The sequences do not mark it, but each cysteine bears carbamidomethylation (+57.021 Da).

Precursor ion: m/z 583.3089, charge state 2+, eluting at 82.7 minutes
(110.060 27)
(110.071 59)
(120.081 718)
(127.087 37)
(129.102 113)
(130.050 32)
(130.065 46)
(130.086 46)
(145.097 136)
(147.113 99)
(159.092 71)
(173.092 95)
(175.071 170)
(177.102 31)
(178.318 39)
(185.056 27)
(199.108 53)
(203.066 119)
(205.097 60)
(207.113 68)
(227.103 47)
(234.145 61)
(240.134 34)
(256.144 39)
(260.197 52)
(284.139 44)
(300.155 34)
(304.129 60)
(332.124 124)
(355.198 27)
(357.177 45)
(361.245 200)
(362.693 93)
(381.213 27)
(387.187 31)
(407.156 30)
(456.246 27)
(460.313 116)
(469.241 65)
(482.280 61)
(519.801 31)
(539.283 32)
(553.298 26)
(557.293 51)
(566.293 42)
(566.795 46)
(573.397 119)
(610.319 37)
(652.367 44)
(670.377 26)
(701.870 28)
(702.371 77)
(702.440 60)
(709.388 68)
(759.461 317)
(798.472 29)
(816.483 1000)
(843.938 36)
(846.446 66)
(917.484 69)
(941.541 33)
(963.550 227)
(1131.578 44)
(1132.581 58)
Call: DSFGGEIVTIK, probability 50%; or DSFGGEIVTLK, probability 50%
Precursor neutral mass: 1164.603 Da
Peaks accounted for, taking the likeliest candidate: 120.081 = immonium F; 129.102 = y1-H2O; 130.086 = y1-NH3; 147.113 = y1; 175.071 = a2; 177.102 = internal-FG-CO; 185.056 = b2-H2O; 203.066 = b2; 205.097 = internal-FG; 260.197 = y2; 300.155 = internal-GEI; 332.124 = b3-H2O; 357.177 = internal-GGEI; 361.245 = y3; 407.156 = b4; 460.313 = y4; 482.280 = y9^2; 573.397 = y5; 702.440 = y6; 759.461 = y7; 798.472 = y8-H2O; 816.483 = y8; 963.550 = y9

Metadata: Sample conditions: organism: Homo sapiens; method: Orbitrap Fusion Lumos, trypsin digest, EThcD. The protease here was trypsin. The spectra were recorded with HCD fragmentation.